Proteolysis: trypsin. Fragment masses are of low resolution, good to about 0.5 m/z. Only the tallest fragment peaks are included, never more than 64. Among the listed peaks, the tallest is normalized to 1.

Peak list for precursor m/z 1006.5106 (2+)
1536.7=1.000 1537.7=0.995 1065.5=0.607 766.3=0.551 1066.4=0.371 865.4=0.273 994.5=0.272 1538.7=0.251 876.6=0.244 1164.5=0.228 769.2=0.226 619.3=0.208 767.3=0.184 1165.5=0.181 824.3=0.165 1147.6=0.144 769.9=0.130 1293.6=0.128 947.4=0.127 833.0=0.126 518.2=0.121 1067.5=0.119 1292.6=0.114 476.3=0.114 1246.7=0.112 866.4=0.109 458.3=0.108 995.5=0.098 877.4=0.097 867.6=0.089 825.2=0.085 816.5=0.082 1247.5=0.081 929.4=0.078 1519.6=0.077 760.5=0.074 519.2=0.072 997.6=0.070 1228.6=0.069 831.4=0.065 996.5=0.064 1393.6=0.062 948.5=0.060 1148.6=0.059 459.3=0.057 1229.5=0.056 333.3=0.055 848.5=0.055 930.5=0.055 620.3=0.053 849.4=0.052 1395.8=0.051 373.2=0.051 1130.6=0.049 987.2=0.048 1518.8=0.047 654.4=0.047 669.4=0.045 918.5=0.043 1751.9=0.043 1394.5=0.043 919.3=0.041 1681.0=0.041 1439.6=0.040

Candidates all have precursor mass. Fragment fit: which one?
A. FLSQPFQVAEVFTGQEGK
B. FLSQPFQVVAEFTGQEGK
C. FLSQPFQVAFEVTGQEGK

Answer: A, FLSQPFQVAEVFTGQEGK.

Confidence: 0.99
Fragment matches: 333.3 y3; 458.3 b4-H2O; 476.3 b4; 518.2 y5; 619.3 y6; 620.3 y6 isotope; 766.3 y7; 767.3 y7 isotope; 769.2 y14 2+; 831.4 b7-NH3; 833.0 y15 2+; 865.4 y8; 866.4 y8 isotope; 876.6 y16 2+; 929.4 b8-H2O; 947.4 b8; 948.5 b8 isotope; 994.5 y9; 995.5 y9 isotope; 997.6 precursor-H2O 2+; 1065.5 y10; 1066.4 y10 isotope; 1130.6 b10-NH3; 1147.6 b10; 1148.6 b10 isotope; 1164.5 y11; 1165.5 y11 isotope; 1228.6 b11-H2O; 1246.7 b11; 1247.5 b11 isotope; 1292.6 y12; 1393.6 b12; 1394.5 b12 isotope; 1439.6 y13; 1518.8 y14-H2O; 1536.7 y14; 1537.7 y14 isotope; 1751.9 y16